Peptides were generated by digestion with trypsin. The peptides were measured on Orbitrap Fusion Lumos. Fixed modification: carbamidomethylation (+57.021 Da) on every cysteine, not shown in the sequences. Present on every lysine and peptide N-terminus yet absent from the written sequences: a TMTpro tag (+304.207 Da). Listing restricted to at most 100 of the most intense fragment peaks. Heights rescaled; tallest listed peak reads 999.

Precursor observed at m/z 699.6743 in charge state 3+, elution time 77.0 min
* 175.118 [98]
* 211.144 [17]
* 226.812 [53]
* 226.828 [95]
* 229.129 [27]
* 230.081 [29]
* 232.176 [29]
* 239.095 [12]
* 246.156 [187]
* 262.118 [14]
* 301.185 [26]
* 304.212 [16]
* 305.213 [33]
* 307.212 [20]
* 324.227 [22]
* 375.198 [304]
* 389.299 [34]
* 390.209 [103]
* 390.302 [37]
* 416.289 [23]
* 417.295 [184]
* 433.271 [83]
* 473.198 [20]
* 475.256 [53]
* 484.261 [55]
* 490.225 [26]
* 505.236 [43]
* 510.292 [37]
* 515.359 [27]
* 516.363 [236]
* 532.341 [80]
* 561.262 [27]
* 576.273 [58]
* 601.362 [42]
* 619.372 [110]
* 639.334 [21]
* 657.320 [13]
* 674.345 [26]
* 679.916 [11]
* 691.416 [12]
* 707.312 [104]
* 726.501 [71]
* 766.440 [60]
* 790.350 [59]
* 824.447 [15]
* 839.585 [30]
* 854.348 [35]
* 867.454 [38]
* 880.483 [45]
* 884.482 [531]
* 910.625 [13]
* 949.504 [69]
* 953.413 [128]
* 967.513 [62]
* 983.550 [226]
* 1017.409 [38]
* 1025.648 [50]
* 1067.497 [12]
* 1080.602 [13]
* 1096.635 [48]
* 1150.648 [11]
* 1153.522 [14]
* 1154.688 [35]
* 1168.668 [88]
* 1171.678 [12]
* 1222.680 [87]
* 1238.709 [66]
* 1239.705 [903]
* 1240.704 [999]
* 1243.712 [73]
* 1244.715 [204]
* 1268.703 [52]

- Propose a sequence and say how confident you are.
  QVSFNSIYM(ox)MADSGAR
Match confidence: almost certain, 98%
Alternative assignments: nothing close

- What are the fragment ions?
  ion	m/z
y1	175.118
y2-NH3	229.129
y2	246.156
whole tag	305.213
y4	390.209
b1	433.271
y5	505.236
b2	532.341
y6	576.273
b3-H2O	601.362
b3	619.372
y7	707.312
b4	766.440
y8-CH4SO	790.350
y8	854.348
b5	880.483
b6-H2O	949.504
y9-CH4SO	953.413
b6	967.513
y9	1017.409
b7	1080.602
y11-CH4SO	1153.522

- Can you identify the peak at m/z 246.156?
  Peak m/z 246.156 -> y2: the last 2 residues (AR), charge 1+.

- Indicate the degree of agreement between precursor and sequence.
  Taking 699.6737 as the calculated m/z, the error equals +0.9 ppm.